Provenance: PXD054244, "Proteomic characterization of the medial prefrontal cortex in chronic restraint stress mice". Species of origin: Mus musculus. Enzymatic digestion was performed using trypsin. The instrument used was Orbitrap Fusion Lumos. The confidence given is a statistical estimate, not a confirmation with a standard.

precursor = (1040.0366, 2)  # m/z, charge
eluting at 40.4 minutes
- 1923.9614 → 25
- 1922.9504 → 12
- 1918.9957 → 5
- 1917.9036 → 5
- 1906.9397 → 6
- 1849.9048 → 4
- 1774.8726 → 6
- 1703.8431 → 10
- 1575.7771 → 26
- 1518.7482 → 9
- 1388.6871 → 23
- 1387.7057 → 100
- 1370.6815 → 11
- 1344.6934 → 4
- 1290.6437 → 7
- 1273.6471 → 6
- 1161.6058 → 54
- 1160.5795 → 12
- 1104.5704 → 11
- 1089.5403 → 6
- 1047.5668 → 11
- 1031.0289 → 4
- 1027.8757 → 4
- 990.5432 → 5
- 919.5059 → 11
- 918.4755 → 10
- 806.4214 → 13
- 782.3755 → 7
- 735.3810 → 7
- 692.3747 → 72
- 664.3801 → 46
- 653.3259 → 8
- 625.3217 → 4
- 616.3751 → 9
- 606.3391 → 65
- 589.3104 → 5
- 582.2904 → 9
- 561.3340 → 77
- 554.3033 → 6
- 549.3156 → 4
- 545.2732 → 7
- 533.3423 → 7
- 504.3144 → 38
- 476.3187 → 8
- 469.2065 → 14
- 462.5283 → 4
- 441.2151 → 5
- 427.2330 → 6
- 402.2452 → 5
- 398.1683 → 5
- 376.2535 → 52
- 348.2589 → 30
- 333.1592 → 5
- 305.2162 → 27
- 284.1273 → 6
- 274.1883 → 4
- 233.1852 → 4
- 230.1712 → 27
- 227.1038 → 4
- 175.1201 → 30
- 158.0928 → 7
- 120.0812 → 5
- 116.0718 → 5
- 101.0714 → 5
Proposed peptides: {"[+304.2071]-AQGMPEGGGALAEGFQVR": "confident"}
Mods: a TMTpro tag on the N-terminus
Calculated monoisotopic mass: 2078.0540 Da
Mass error: +2.3 ppm
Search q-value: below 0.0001
Organism: Mus musculus
Neutral mass: 2078.059 Da
Identified fragments:
- 1923.9614 → 25 ?
- 1922.9504 → 12 ?
- 1918.9957 → 5 ?
- 1917.9036 → 5 ?
- 1906.9397 → 6 ?
- 1849.9048 → 4 ?
- 1774.8726 → 6 ?
- 1703.8431 → 10 y17
- 1575.7771 → 26 y16
- 1518.7482 → 9 y15
- 1388.6871 → 23 ?
- 1387.7057 → 100 y14
- 1370.6815 → 11 y14-NH3
- 1344.6934 → 4 b12
- 1290.6437 → 7 y13
- 1273.6471 → 6 b11
- 1161.6058 → 54 y12
- 1160.5795 → 12 b10
- 1104.5704 → 11 y11
- 1089.5403 → 6 b9
- 1047.5668 → 11 y10
- 1031.0289 → 4 prec-H2O^2
- 1027.8757 → 4 ?
- 990.5432 → 5 y9
- 919.5059 → 11 y8
- 918.4755 → 10 b6
- 806.4214 → 13 y7
- 782.3755 → 7 ?
- 735.3810 → 7 y6
- 692.3747 → 72 b4
- 664.3801 → 46 a4
- 653.3259 → 8 ?
- 625.3217 → 4 ?
- 616.3751 → 9 ?
- 606.3391 → 65 y5
- 589.3104 → 5 y5-NH3
- 582.2904 → 9 ?
- 561.3340 → 77 b3
- 554.3033 → 6 ?
- 549.3156 → 4 y4
- 545.2732 → 7 ?
- 533.3423 → 7 a3
- 504.3144 → 38 b2
- 476.3187 → 8 a2
- 469.2065 → 14 PEGGGA internal
- 462.5283 → 4 ?
- 441.2151 → 5 ?
- 427.2330 → 6 ?
- 402.2452 → 5 y3
- 398.1683 → 5 PEGGG internal
- 376.2535 → 52 b1
- 348.2589 → 30 a1
- 333.1592 → 5 GFQ internal
- 305.2162 → 27 tag ion
- 284.1273 → 6 PEG internal
- 274.1883 → 4 y2
- 233.1852 → 4 ?
- 230.1712 → 27 ?
- 227.1038 → 4 PE internal
- 175.1201 → 30 y1
- 158.0928 → 7 y1-NH3
- 120.0812 → 5 immonium F
- 116.0718 → 5 ?
- 101.0714 → 5 immonium Q